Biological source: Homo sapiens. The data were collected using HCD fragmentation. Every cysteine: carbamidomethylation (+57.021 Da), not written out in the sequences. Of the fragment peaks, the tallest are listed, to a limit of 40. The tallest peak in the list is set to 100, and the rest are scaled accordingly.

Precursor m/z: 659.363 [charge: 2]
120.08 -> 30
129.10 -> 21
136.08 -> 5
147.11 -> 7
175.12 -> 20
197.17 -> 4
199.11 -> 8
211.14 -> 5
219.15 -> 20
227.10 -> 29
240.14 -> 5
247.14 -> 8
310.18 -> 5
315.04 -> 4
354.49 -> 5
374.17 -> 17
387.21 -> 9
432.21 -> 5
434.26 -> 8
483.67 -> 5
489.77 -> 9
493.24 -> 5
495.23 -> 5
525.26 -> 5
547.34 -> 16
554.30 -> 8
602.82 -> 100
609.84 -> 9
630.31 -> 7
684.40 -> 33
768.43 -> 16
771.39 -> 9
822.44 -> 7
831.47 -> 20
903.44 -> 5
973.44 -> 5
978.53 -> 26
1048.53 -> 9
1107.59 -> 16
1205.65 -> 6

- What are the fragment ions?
  175.12 [y1 +R], 434.26 [y3 +MK], 547.34 [y4 +I], 684.40 [y5 +H], 831.47 [y6 +F], 978.53 [y7 +F], 489.77 [y7(2+)], 1107.59 [y8 +E], 554.30 [y8(2+)], 602.82 [y9(2+) +P], 211.14 [b2 +IP], 771.39 [b6], 199.11 [internal PE-28], 227.10 [internal PE], 374.17 [internal PEF], 432.21 [internal FFH], 120.08 [immonium F]

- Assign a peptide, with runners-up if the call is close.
  1. IPEFFHIMKR: very high